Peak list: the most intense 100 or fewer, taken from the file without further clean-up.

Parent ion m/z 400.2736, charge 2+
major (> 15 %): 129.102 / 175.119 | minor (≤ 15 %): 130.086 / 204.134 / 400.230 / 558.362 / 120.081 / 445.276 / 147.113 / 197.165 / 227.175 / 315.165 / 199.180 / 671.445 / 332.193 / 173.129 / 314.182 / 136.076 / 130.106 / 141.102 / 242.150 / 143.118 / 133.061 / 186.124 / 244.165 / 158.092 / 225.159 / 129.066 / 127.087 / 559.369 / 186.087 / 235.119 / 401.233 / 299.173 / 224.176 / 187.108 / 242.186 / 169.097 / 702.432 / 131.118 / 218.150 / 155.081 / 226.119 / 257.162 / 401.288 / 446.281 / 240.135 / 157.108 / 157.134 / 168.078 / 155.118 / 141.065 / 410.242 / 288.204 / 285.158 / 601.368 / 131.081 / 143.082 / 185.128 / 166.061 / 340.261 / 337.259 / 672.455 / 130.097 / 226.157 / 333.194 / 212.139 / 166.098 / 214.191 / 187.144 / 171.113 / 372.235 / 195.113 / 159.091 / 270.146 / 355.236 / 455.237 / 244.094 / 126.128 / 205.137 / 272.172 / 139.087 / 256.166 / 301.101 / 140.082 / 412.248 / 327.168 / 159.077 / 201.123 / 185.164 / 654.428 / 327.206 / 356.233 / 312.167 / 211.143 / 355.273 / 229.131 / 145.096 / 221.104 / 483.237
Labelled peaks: y1 +K = 147.113; y2 +G = 204.134; y3 +Q = 332.193; y4 +L = 445.276; y5 +I = 558.362; y6 +I = 671.445; b2 +KI = 242.186; b3 +I = 355.273; y1-H2O = 129.102; y1-NH3 = 130.086; y2-H2O = 186.124; y2-NH3 = 187.108; y3-H2O = 314.182; y3-NH3 = 315.165; b2-H2O = 224.176; b2-NH3 = 225.159; b3-H2O = 337.259; a2 = 214.191; LQG internal = 299.173; IIL internal = 340.261; ILQ internal = 355.236; y1-H2O M+1 = 130.106; y2 M+1 = 205.137; y3 M+1 = 333.194; y4 M+1 = 446.281; y5 M+1 = 559.369; y6 M+1 = 672.455
Peptide: KIILQGK
Estimated confidence: possible
Could also be: KLILQGK (possible)

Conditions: The sample: organism: polyphosphate accumulating organism enrichment (Ca. Accumulibacter, Dechloromonas); material: extracellular polymeric substances of enrichment biomass; treatment: 13C-acetate labelling; medium: mineral medium with acetate and yeast extract; setting: anaerobic-aerobic sequencing batch reactor, end of aerobic phase; extract: alkaline EPS extraction (0.1 M NaOH, 80 °C). Protein digestion was performed with trypsin. Setup: Q Exactive, HCD.